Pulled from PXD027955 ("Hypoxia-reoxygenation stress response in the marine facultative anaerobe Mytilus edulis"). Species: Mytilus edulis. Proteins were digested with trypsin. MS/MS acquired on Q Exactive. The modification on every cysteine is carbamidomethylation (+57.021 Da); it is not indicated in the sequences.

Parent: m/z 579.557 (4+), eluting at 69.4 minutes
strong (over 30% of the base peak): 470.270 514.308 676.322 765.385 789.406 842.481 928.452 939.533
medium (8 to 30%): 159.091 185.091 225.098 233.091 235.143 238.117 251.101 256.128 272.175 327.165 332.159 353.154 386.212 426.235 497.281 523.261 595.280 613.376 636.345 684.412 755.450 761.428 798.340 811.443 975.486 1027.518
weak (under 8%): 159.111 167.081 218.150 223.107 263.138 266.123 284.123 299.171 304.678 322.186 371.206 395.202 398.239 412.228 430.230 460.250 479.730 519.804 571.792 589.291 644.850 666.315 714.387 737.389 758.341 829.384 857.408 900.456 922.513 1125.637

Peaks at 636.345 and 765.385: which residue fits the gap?
Subtraction gives 129.040, which matches the residue mass of glutamate (E) (129.043).

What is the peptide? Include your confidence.
AVSHQLEYVYSVPSAAVPNRK
Reliability: firm, 99%

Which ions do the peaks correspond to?
| m/z | ion |
|---|---|
| 514.308 | y4 |
| 613.376 | y5 |
| 684.412 | y6 |
| 755.450 | y7 |
| 842.481 | y8 |
| 939.533 | y9 |
| 470.270 | y9²⁺ |
| 519.804 | y10²⁺ |
| 1125.637 | y11 |
| 644.850 | y12²⁺ |
| 395.202 | b4 |
| 523.261 | b5 |
| 636.345 | b6 |
| 765.385 | b7 |
| 928.452 | b8 |
| 1027.518 | b9 |
| 497.281 | y4-NH3 |
| 922.513 | y9-NH3 |
| 737.389 | a7 |
| 900.456 | a8 |
| 167.081 | internal PS-H2O |
| 185.091 | internal PS |
| 223.107 | internal YS-CO |
| 225.098 | internal SH |
| 233.091 | internal YS-H2O |
| 235.143 | internal YV-CO |
| 238.117 | internal PSA-H2O |
| 251.101 | internal YS |
| 256.128 | internal PSA |
| 263.138 | internal YV |
| 266.123 | internal HQ |
| 327.165 | internal PSAA |
| 353.154 | internal SHQ |
| 426.235 | internal PSAAV |

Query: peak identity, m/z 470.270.
m/z: 470.270 | Ion: y9²⁺ | Description: the last 9 residues (PSAAVPNRK), charge 2+

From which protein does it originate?
Myb/SANT-like DNA-binding domain-containing protein (MEDL_10531, A0A8S3QGY5), residues 119 to 139; it is shared, with other genes numbering 2.